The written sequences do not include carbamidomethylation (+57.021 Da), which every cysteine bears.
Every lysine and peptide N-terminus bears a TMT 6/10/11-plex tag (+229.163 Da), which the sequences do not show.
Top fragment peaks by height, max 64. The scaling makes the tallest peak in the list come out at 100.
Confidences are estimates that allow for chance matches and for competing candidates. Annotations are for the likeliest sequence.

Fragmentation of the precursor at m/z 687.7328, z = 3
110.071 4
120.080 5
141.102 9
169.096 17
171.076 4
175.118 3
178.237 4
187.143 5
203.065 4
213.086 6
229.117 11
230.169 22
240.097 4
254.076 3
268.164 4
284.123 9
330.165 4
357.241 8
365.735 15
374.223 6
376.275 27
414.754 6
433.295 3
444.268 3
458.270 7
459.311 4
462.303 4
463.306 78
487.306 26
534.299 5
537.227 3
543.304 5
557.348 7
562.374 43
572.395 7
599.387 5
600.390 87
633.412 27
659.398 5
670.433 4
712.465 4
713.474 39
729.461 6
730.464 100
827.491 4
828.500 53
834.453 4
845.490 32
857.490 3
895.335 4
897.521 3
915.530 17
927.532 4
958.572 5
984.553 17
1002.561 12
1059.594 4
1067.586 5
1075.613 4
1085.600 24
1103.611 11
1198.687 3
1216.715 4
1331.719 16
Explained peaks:
141.102 int(PA-CO)
169.096 int(PA)
203.065 int(DS)
213.086 int(DP)
229.117 int(ID)
230.169 cleaved tag
268.164 int(PAV)
284.123 int(DPA)
330.165 int(TID)
365.735 y5^2
374.223 b2
376.275 y1
459.311 a3
463.306 y2
487.306 b3
562.374 y3
572.395 a4
600.390 b4
633.412 y4
713.474 b5
730.464 y5
828.500 b6
845.490 y6
897.521 b7-H2O
915.530 b7
958.572 y7
984.553 b8-H2O
1002.561 b8
1075.613 a9
1085.600 b9-H2O
1103.611 b9
1198.687 b10-H2O
1331.719 b11
Likeliest peptide: GSLLIDSSTIDPAVSK [0.99]
Elemental formula: C85[13C]8H159N19[15N]2O30; Theoretical neutral mass: 2060.1771 Da; Error: -0.2 ppm; From protein: 3-hydroxyisobutyrate dehydrogenase (HIBADH, A0ABI7XB76); Residues: 126-141; Taxon: Felis catus; Observed mass: 2060.177 Da; Order not shown by the fragments: G1-S2

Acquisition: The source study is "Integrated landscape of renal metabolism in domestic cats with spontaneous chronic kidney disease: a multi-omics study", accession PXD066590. Source organism: Felis catus. Experimental condition: material: kidney cortex. Digestion: trypsin. Instrument: Orbitrap Fusion Lumos.